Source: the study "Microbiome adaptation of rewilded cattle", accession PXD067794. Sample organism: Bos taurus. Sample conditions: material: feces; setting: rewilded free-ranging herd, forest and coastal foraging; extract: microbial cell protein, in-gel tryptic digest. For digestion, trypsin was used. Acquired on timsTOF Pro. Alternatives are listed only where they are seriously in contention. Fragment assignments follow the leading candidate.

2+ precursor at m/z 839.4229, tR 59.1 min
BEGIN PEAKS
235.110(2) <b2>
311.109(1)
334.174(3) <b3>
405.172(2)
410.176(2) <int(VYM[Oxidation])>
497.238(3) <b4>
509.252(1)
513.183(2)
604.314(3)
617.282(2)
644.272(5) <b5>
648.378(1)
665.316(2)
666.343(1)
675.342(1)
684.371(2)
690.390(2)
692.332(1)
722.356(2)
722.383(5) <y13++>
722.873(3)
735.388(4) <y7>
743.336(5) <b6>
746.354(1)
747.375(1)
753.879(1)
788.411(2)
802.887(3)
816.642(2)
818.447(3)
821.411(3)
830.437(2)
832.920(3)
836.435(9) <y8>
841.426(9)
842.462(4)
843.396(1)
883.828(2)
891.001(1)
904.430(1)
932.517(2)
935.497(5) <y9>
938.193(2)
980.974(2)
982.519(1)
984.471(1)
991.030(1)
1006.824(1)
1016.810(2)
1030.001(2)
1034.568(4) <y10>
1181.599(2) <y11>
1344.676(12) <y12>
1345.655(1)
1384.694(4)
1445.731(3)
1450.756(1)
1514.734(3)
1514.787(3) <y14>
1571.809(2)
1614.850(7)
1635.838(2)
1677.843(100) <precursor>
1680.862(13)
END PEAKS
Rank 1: YAVYM[Oxidation]VVTSLEASTK
Match probability: 99%
Modified residues: oxidation on M5 | Calculated monoisotopic mass: 1676.8331 Da | Precursor mass error: -1.1 ppm | Intensity explained: 58% | Taxon: Bos taurus | Order not shown by the fragments: S9-K15